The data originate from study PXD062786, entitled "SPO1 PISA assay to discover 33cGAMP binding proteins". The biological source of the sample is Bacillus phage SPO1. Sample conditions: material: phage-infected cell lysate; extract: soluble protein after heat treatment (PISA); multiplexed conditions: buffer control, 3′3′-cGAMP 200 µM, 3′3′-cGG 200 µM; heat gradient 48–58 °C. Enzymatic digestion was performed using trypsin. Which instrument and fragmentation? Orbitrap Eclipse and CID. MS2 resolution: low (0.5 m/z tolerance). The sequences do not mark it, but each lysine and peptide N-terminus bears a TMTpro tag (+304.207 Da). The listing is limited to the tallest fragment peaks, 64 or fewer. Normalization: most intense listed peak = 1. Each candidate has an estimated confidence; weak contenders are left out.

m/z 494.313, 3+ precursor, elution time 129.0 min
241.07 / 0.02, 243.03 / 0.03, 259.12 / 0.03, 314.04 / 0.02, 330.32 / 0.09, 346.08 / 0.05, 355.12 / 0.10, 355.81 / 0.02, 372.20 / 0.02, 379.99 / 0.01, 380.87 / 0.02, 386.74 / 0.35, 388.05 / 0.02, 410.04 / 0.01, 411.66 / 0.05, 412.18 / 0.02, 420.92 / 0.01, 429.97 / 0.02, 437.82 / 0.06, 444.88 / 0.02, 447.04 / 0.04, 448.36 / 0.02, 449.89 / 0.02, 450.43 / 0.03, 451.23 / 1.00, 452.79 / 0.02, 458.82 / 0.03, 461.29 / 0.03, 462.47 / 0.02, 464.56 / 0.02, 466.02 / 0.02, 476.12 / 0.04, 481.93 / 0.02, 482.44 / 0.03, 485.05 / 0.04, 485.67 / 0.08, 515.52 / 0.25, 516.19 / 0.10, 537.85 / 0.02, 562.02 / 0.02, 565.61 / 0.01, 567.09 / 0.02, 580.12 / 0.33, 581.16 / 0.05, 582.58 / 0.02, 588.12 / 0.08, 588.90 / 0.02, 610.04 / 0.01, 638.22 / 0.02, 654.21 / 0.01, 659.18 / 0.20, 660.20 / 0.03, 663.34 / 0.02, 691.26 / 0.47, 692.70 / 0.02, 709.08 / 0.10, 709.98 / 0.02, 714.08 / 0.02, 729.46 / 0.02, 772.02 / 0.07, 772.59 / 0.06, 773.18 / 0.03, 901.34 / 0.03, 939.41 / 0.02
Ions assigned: 580.12 -> y2 +EK; 709.08 -> y3 +E; 355.12 -> y3^2; 411.66 -> y4^2 +L; 447.04 -> y5^2 +A; 588.12 -> b3 +ALV; 659.18 -> b4 +A; 330.32 -> b4^2; 386.74 -> b5^2 +L; 901.34 -> b6 +E; 515.52 -> b7^2 +E; 691.26 -> y3-H2O; 451.23 -> y1 or b6^2; 581.16 -> y2 M+1; 660.20 -> b4 M+1; 709.98 -> y3 M+1
Putative peptide: ALVALEEK
Certainty: fairly high, 95%
Lower-ranked matches: nothing close
Modifications: only the fixed ones | Formula: C55[13C]14H119N11[15N]4O19 | Monoisotopic mass: 1479.9158 Da | Backbone bonds with an ion: 5 of 7